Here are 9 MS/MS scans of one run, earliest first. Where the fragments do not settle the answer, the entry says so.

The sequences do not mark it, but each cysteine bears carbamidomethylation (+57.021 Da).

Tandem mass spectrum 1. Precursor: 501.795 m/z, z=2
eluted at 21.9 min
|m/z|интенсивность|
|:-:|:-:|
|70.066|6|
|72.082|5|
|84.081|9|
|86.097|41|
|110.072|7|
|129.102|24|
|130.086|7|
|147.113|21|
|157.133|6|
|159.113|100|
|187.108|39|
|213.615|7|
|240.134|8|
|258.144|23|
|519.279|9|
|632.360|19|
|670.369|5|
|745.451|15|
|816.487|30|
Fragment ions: 147.113 [y(1) +K] | 519.279 [y(4) +EKD] | 632.360 [y(5) +I] | 745.451 [y(6) +L] | 816.487 [y(7) +A] | 187.108 [b(2) +SV] | 258.144 [b(3) +A] | 129.102 [y(1)-18] | 130.086 [y(1)-17] | 240.134 [b(3)-18] | 159.113 [a(2)] | 72.082 [V immonium] | 84.081 [K-17 immonium] | 86.097 [L/I immonium]
Putative peptide: SVALIEKDK
Confidence: very strong, 99%

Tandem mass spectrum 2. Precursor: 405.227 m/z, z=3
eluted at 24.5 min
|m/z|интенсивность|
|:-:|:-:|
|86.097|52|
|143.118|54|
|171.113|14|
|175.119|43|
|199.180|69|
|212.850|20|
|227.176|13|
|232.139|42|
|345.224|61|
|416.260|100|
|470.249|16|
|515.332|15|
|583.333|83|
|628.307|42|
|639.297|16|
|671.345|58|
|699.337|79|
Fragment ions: 175.119 [y(1) +R] | 232.139 [y(2) +G] | 345.224 [y(3) +L] | 416.260 [y(4) +A] | 515.332 [y(5) +V] | 628.307 [b(6)] | 699.337 [b(7) +A] | 671.345 [a(7)] | 143.118 [int(AV-28)] | 171.113 [int(AV)] | 86.097 [L/I immonium]
Putative peptide: VREEGGAVALGR
Confidence: very strong, 99%

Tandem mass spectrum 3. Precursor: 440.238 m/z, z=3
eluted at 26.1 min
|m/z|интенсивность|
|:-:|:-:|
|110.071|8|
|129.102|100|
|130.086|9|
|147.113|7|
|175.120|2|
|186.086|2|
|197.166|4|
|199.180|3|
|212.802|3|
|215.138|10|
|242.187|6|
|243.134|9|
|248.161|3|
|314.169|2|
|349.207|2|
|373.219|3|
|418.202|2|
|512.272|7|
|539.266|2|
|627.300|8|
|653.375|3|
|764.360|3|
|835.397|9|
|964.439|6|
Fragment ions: 147.113 [y(1) +K] | 248.161 [y(2) +T] | 349.207 [y(3) +T] | 512.272 [y(4) +Y] | 627.300 [y(5) +D] | 764.360 [y(6) +H] | 835.397 [y(7) +A] | 418.202 [y(7)(2+)] | 964.439 [y(8) +E] | 539.266 [y(9)(2+) +I] | 242.187 [b(2) +LK] | 129.102 [y(1)-18] | 130.086 [y(1)-17] | 110.071 [H immonium]
Putative peptide: LKIEAHDYTTK
Confidence: very strong, 99%

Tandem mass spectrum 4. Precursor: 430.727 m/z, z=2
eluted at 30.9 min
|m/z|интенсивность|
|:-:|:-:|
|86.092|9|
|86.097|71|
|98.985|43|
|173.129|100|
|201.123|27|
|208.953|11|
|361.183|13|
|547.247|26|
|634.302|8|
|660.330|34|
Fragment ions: 361.183 [y(3) +EGR] | 547.247 [y(5) +AD] | 660.330 [y(6) +L] | 201.123 [b(2) +SI] | 173.129 [a(2)] | 86.097 [L/I immonium]
Putative peptide: SILADEGR
Confidence: strong, 90%

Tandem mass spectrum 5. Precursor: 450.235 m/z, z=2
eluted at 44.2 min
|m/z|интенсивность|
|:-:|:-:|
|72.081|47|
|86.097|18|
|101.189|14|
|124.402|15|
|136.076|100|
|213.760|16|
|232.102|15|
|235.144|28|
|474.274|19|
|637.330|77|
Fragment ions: 474.274 [y(4)] | 637.330 [y(5) +Y] | 235.144 [a(2)] | 72.081 [V immonium] | 86.097 [L/I immonium] | 136.076 [Y immonium]
Putative peptide: VYYGLER
Confidence: strong, 90%

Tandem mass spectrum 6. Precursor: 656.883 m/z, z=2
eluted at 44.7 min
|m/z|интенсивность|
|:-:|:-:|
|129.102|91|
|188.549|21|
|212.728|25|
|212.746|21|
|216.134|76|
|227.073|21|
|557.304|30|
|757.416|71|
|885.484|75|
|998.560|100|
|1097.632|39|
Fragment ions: 557.304 [y(5)] | 757.416 [y(7) +SL] | 885.484 [y(8) +Q] | 998.560 [y(9) +L] | 1097.632 [y(10) +V] | 216.134 [b(2) +SK]
Putative peptide: SKVLQSLPVGER
Confidence: strong, 90%

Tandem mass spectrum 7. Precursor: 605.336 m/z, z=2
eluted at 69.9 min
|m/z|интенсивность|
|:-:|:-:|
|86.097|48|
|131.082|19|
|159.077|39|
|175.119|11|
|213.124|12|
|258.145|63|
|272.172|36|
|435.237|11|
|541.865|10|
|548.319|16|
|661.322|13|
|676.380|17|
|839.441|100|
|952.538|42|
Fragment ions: 175.119 [y(1) +R] | 272.172 [y(2) +P] | 435.237 [y(3) +Y] | 548.319 [y(4) +I] | 676.380 [y(5) +Q] | 839.441 [y(6) +Y] | 952.538 [y(7) +I] | 159.077 [b(2) +SA] | 258.145 [b(3) +V] | 131.082 [a(2)] | 86.097 [L/I immonium]
Putative peptide: SAVIYQIYPR
Confidence: very strong, 99%

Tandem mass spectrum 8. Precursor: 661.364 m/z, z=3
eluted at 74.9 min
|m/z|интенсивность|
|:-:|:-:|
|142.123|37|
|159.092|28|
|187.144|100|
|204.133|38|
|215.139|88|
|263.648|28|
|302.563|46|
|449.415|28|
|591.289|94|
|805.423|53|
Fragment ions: 204.133 [y(2) +GK] | 591.289 [y(6)] | 805.423 [y(8) +TL] | 215.139 [b(2) +LT] | 187.144 [a(2)] | 159.092 [W immonium]
Putative peptide: LTGVEKHDIALTLGSGWGK
Confidence: weak, 60%

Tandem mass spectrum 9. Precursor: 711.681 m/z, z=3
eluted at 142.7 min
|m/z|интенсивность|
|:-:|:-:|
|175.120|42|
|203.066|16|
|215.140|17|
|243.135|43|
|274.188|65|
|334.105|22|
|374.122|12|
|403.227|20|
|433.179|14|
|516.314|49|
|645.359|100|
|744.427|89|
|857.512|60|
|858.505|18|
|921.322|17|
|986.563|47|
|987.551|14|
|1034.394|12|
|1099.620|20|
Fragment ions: 175.120 [y(1) +R] | 274.188 [y(2) +V] | 403.227 [y(3) +E] | 516.314 [y(4) +L] | 645.359 [y(5) +E] | 744.427 [y(6) +V] | 857.512 [y(7) +L] | 986.563 [y(8) +E] | 1099.620 [y(9) +L] | 203.066 [b(2) +SD] | 334.105 [b(3) +M] | 433.179 [b(4) +V] | 921.322 [b(8)] | 1034.394 [b(9) +I] | 215.140 [int(EI-28)] | 243.135 [int(EI)] | 374.122 [int(DEE)]
Putative peptide: SDMVDDEEILELVELEVR
Confidence: very strong, 99%

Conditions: Species sampled: Microbacterium sp. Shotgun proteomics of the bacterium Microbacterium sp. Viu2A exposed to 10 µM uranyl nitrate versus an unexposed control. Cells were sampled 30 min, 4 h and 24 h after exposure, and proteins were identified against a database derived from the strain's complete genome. Sample details: strain: Viu2A. Enzyme used for proteolysis: trypsin. The experiment used Q Exactive HF as its mass spectrometer.